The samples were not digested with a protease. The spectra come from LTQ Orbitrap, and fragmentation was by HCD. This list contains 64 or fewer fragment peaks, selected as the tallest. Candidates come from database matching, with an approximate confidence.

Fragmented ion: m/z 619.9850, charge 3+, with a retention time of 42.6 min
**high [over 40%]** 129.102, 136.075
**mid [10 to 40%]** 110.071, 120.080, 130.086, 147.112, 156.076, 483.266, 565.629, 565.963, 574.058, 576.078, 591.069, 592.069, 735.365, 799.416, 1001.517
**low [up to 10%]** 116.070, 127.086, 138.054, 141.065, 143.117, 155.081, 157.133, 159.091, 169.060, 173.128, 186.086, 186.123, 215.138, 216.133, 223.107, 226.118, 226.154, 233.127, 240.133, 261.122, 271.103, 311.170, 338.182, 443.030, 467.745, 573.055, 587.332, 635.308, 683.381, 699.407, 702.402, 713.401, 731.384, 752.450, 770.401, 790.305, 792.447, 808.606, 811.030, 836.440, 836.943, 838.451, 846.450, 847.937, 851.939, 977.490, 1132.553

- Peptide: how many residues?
  Peptide length = 15 residues.

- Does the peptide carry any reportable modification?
  None to report.

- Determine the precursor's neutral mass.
  Taking the proton mass 1.00728 off the m/z and then multiplying by 3 gives 1856.933 Da.

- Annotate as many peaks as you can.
  156.076: y1
271.103: y2
838.451: y7
1001.517: y8
1132.553: y9
635.308: y10++
735.365: y12++
799.416: y13++
847.937: y14++
565.629: y14+++
261.122: b2
851.939: b14++
240.133: y4-H2O++
233.127: a2
338.182: int SLH
110.071: imm(H)
136.075: imm(Y)
565.963: y14+++ isotope

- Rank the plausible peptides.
  YPKSLHMYANRLLDH (confidence 0.99)